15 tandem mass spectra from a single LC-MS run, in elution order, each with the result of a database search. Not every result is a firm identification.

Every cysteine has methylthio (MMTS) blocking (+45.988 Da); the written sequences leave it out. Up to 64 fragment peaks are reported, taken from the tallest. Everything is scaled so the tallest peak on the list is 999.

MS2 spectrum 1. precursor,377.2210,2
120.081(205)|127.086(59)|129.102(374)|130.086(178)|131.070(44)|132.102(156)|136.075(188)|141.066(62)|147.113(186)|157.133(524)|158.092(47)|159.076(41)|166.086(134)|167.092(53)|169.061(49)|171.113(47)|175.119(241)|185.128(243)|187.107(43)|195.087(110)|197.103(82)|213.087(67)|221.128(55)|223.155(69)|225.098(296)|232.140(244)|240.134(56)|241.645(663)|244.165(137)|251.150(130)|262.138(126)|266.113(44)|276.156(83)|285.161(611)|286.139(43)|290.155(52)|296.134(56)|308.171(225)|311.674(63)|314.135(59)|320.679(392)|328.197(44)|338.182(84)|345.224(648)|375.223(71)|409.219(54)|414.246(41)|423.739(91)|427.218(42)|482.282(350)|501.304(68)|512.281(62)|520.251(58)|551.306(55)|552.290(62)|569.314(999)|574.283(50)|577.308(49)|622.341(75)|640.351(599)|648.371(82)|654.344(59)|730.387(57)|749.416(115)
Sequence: no peptide assigned

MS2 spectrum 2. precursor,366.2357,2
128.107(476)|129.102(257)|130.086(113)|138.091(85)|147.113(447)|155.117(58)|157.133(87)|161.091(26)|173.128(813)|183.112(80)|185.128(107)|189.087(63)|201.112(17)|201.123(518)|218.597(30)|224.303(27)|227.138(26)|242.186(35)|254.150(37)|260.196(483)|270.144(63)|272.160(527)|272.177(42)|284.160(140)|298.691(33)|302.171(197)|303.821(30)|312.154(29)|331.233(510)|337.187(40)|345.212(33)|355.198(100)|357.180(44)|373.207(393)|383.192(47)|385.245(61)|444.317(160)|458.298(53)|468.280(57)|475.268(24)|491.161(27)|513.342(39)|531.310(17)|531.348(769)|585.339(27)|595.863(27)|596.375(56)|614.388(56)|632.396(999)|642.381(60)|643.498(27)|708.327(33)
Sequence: VTSIALK [98%]
PTMs: none
Chemical formula: C33H62N8O10
Peak annotations:
128.107(476) n/a|129.102(257) y(1)-18|130.086(113) y(1)-17|138.091(85) n/a|147.113(447) y(1)|155.117(58) n/a|157.133(87) int. IA-28|161.091(26) int. TS-28|173.128(813) a(2)|183.112(80) b(2)-18|185.128(107) int. IA|189.087(63) int. TS|201.112(17) n/a|201.123(518) b(2)|218.597(30) n/a|224.303(27) n/a|227.138(26) n/a|242.186(35) y(2)-18|254.150(37) int. SIA-18|260.196(483) y(2)|270.144(63) b(3)-18|272.160(527) int. SIA|272.177(42) n/a|284.160(140) int. TSI-18|298.691(33) n/a|302.171(197) int. TSI|303.821(30) n/a|312.154(29) n/a|331.233(510) y(3)|337.187(40) n/a|345.212(33) n/a|355.198(100) n/a|357.180(44) n/a|373.207(393) int. TSIA|383.192(47) n/a|385.245(61) int. SIAL|444.317(160) y(4)|458.298(53) n/a|468.280(57) n/a|475.268(24) n/a|491.161(27) n/a|513.342(39) y(5)-18|531.310(17) n/a|531.348(769) y(5)|585.339(27) n/a|595.863(27) n/a|596.375(56) n/a|614.388(56) y(6)-18|632.396(999) y(6)|642.381(60) n/a|643.498(27) n/a|708.327(33) n/a

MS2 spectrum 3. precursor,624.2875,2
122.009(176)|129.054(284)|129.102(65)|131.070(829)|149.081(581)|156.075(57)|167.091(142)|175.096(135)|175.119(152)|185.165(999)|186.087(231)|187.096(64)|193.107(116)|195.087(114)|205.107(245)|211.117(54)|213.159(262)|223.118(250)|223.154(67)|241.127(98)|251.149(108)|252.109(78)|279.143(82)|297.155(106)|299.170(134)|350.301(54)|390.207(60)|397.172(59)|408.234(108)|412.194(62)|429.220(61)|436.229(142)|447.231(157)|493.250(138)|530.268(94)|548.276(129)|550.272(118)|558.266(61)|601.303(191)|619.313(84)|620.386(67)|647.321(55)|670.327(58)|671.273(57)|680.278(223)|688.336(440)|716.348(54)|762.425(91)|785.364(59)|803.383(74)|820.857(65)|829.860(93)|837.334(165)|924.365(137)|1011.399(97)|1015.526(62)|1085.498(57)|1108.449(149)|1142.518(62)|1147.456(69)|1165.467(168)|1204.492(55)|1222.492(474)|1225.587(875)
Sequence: not identified

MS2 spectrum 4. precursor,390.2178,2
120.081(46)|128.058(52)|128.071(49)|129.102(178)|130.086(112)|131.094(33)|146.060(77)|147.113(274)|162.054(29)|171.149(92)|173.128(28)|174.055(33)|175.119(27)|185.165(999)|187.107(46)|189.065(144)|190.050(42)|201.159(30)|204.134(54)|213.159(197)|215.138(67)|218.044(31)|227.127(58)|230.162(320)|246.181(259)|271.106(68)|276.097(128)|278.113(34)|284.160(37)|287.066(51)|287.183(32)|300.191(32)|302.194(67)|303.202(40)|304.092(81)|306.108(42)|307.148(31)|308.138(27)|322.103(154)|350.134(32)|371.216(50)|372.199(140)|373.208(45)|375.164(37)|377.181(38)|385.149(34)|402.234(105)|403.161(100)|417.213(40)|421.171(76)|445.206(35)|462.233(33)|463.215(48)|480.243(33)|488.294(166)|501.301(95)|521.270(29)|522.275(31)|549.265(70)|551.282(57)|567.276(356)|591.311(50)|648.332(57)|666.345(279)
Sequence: LSDFLGK [50%]; LSDFIGK [5%]
Peak annotations (top candidate):
120.081(46) imm(F)|128.058(52) n/a|128.071(49) n/a|129.102(178) y(1)-18|130.086(112) y(1)-17|131.094(33) n/a|146.060(77) n/a|147.113(274) y(1)|162.054(29) n/a|171.149(92) n/a|173.128(28) a(2)|174.055(33) n/a|175.119(27) n/a|185.165(999) n/a|187.107(46) y(2)-17|189.065(144) n/a|190.050(42) n/a|201.159(30) n/a|204.134(54) y(2)|213.159(197) n/a|215.138(67) n/a|218.044(31) n/a|227.127(58) n/a|230.162(320) n/a|246.181(259) n/a|271.106(68) n/a|276.097(128) n/a|278.113(34) n/a|284.160(37) n/a|287.066(51) n/a|287.183(32) n/a|300.191(32) y(3)-17|302.194(67) n/a|303.202(40) n/a|304.092(81) n/a|306.108(42) n/a|307.148(31) n/a|308.138(27) n/a|322.103(154) n/a|350.134(32) n/a|371.216(50) n/a|372.199(140) n/a|373.208(45) n/a|375.164(37) n/a|377.181(38) n/a|385.149(34) n/a|402.234(105) n/a|403.161(100) n/a|417.213(40) n/a|421.171(76) n/a|445.206(35) b(4)-18|462.233(33) n/a|463.215(48) b(4)|480.243(33) n/a|488.294(166) n/a|501.301(95) n/a|521.270(29) n/a|522.275(31) n/a|549.265(70) n/a|551.282(57) n/a|567.276(356) n/a|591.311(50) n/a|648.332(57) y(6)-18|666.345(279) y(6)

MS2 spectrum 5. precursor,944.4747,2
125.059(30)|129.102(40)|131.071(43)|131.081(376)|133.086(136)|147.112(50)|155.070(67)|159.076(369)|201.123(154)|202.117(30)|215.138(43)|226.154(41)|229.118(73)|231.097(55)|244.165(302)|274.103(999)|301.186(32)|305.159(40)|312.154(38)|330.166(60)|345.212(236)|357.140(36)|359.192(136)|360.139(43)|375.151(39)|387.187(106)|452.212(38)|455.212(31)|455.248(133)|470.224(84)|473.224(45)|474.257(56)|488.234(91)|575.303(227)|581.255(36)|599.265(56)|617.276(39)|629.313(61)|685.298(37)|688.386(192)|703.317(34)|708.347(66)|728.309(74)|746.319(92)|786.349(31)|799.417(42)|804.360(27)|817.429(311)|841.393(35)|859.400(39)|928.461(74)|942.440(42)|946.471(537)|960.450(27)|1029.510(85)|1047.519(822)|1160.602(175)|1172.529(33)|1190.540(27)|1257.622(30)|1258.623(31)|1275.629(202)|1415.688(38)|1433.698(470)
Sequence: no confident match

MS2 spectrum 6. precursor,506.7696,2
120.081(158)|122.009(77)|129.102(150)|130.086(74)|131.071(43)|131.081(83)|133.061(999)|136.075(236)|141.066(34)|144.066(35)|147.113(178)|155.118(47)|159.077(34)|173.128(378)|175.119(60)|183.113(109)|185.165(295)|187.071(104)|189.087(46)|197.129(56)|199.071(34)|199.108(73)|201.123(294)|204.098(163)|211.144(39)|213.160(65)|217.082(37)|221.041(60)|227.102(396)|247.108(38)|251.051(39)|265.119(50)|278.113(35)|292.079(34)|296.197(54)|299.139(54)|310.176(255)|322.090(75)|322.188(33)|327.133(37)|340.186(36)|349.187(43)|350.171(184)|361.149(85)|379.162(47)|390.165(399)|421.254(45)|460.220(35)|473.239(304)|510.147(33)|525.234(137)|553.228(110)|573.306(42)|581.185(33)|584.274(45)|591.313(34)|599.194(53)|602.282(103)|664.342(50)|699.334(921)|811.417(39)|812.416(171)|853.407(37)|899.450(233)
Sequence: LSLPEYYK [99%]
PTMs: none
Chemical formula: C49H73N9O14
Peak annotations:
120.081(158) n/a|122.009(77) n/a|129.102(150) y(1)-18|130.086(74) y(1)-17|131.071(43) n/a|131.081(83) n/a|133.061(999) n/a|136.075(236) imm(Y)|141.066(34) n/a|144.066(35) n/a|147.113(178) y(1)|155.118(47) n/a|159.077(34) n/a|173.128(378) a(2)|175.119(60) n/a|183.113(109) b(2)-18|185.165(295) n/a|187.071(104) n/a|189.087(46) n/a|197.129(56) n/a|199.071(34) n/a|199.108(73) int. PE-28|201.123(294) b(2)|204.098(163) n/a|211.144(39) int. LP|213.160(65) n/a|217.082(37) n/a|221.041(60) n/a|227.102(396) int. PE|247.108(38) n/a|251.051(39) n/a|265.119(50) n/a|278.113(35) n/a|292.079(34) n/a|296.197(54) b(3)-18|299.139(54) int. YY-28|310.176(255) y(2)|322.090(75) n/a|322.188(33) n/a|327.133(37) int. YY|340.186(36) int. LPE|349.187(43) n/a|350.171(184) y(5)^2+|361.149(85) n/a|379.162(47) n/a|390.165(399) int. PEY|421.254(45) n/a|460.220(35) n/a|473.239(304) y(3)|510.147(33) n/a|525.234(137) n/a|553.228(110) int. PEYY|573.306(42) n/a|581.185(33) n/a|584.274(45) y(4)-18|591.313(34) n/a|599.194(53) n/a|602.282(103) y(4)|664.342(50) n/a|699.334(921) y(5)|811.417(39) n/a|812.416(171) y(6)|853.407(37) n/a|899.450(233) y(7)

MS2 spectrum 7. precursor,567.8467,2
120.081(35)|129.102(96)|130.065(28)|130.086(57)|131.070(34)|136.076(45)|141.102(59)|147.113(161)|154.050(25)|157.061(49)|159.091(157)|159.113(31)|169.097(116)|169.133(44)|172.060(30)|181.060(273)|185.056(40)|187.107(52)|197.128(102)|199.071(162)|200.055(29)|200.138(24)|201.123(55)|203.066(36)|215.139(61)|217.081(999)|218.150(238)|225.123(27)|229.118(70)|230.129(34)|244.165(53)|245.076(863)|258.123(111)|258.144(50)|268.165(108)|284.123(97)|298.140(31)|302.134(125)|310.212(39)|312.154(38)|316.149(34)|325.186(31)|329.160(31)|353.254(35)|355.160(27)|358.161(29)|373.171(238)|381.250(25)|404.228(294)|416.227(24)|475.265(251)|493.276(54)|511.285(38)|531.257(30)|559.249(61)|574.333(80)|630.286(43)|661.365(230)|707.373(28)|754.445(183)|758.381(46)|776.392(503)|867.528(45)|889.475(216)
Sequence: APVLPGIGSVPK [55%]
Peak annotations:
120.081(35) n/a|129.102(96) y(1)-18|130.065(28) n/a|130.086(57) y(1)-17|131.070(34) n/a|136.076(45) n/a|141.102(59) a(2)|147.113(161) y(1)|154.050(25) n/a|157.061(49) n/a|159.091(157) n/a|159.113(31) n/a|169.097(116) b(2)|169.133(44) n/a|172.060(30) n/a|181.060(273) n/a|185.056(40) n/a|187.107(52) n/a|197.128(102) n/a|199.071(162) n/a|200.055(29) n/a|200.138(24) n/a|201.123(55) n/a|203.066(36) n/a|215.139(61) n/a|217.081(999) n/a|218.150(238) n/a|225.123(27) n/a|229.118(70) n/a|230.129(34) n/a|244.165(53) y(2)|245.076(863) n/a|258.123(111) n/a|258.144(50) n/a|268.165(108) b(3)|284.123(97) n/a|298.140(31) n/a|302.134(125) n/a|310.212(39) n/a|312.154(38) n/a|316.149(34) n/a|325.186(31) n/a|329.160(31) n/a|353.254(35) a(4)|355.160(27) n/a|358.161(29) n/a|373.171(238) n/a|381.250(25) b(4)|404.228(294) n/a|416.227(24) n/a|475.265(251) n/a|493.276(54) n/a|511.285(38) n/a|531.257(30) n/a|559.249(61) n/a|574.333(80) n/a|630.286(43) n/a|661.365(230) n/a|707.373(28) n/a|754.445(183) y(8)|758.381(46) n/a|776.392(503) n/a|867.528(45) y(9)|889.475(216) n/a

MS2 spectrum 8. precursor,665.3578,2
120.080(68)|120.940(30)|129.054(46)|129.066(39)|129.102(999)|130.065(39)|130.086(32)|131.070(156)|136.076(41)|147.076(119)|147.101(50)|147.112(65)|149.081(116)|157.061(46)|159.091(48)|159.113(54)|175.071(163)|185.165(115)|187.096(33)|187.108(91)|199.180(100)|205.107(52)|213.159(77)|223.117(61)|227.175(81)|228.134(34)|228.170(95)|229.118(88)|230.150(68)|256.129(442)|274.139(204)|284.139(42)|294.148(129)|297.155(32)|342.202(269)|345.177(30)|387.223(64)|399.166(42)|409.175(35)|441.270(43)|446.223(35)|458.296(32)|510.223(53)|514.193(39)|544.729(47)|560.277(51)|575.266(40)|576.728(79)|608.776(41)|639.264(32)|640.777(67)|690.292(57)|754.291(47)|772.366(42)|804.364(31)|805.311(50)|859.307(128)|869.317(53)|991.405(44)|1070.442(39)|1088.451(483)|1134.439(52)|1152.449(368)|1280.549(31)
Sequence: no peptide assigned
Several fragments fit a peptide of similar m/z: SSVLLDVKPWDDETDM(ox)K [z=3] - y(1) (147.112) | b(2) (175.071) | b(3) (274.139) | y(2) (294.148) | b(4) (387.223) | y(3) (409.175) | y(4) (510.223) | y(5) (639.264) | y(6) (754.291) | y(7) (869.317) | y(9) (1152.449) | y(10) (1280.549)

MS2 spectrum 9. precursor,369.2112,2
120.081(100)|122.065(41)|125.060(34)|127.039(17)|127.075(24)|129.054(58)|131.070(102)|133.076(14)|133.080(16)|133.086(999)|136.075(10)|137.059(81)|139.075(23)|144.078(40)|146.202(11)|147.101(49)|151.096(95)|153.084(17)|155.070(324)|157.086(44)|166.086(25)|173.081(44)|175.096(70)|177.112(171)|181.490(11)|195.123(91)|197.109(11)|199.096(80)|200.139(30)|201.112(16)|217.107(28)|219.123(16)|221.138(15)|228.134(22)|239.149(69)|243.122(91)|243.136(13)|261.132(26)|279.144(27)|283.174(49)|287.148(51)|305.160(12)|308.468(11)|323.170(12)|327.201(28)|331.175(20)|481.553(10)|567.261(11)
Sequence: no confident match

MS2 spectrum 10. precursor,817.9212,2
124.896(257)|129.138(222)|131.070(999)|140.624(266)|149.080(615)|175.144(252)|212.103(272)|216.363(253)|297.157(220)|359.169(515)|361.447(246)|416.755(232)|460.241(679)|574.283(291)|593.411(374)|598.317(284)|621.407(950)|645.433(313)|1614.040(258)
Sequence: unassigned

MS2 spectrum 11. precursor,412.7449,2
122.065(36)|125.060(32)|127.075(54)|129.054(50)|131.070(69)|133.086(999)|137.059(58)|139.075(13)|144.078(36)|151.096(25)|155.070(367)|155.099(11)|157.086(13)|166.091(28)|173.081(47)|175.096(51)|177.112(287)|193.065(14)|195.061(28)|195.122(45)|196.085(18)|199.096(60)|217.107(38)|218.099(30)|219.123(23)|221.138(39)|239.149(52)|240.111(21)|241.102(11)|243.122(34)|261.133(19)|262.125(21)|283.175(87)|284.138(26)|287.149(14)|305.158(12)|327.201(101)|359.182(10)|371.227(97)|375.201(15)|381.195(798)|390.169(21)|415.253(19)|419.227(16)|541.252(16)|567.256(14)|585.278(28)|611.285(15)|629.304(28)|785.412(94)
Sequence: unidentified

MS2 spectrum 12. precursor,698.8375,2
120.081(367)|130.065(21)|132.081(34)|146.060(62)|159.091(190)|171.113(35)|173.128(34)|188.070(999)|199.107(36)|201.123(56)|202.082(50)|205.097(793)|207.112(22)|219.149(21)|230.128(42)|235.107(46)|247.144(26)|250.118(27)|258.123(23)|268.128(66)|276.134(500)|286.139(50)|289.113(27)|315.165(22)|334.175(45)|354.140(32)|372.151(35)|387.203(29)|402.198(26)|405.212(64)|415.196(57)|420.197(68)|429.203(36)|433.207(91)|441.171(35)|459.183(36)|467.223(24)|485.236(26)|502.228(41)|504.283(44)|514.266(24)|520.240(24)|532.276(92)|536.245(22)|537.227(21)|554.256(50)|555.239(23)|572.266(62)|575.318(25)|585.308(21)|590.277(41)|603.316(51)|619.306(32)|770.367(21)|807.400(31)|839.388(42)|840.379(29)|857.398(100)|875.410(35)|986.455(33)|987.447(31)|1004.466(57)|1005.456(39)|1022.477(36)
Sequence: unknown

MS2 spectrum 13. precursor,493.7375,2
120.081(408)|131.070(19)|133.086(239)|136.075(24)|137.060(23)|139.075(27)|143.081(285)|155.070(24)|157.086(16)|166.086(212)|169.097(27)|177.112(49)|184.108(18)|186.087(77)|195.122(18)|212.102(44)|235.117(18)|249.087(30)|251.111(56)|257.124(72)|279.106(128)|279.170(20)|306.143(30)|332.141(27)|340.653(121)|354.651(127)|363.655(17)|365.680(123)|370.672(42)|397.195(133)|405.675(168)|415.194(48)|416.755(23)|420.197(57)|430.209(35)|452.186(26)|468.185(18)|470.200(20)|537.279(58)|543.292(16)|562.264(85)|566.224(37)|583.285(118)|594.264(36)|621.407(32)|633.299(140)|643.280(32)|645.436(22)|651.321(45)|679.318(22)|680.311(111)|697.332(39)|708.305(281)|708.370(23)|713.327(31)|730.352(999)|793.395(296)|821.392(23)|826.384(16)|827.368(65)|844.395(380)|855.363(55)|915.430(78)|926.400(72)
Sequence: no reliable match

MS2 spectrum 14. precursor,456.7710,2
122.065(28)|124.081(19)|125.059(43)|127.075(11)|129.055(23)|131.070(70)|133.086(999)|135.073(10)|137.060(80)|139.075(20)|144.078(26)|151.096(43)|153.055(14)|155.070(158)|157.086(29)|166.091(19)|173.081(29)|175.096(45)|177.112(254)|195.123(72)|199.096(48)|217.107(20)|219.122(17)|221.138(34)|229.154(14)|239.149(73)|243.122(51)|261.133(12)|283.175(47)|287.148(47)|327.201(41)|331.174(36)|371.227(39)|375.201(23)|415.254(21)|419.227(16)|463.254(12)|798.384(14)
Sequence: no confident match

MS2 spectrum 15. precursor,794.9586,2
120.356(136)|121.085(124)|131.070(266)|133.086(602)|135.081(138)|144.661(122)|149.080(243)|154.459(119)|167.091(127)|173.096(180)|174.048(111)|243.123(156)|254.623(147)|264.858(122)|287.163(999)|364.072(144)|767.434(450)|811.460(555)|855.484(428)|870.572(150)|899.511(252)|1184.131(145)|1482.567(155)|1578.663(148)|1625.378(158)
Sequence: not identified

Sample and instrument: Organism of origin: Marchantia polymorpha. Protein digestion was performed with trypsin. Instrument: Orbitrap Exploris 480, HCD.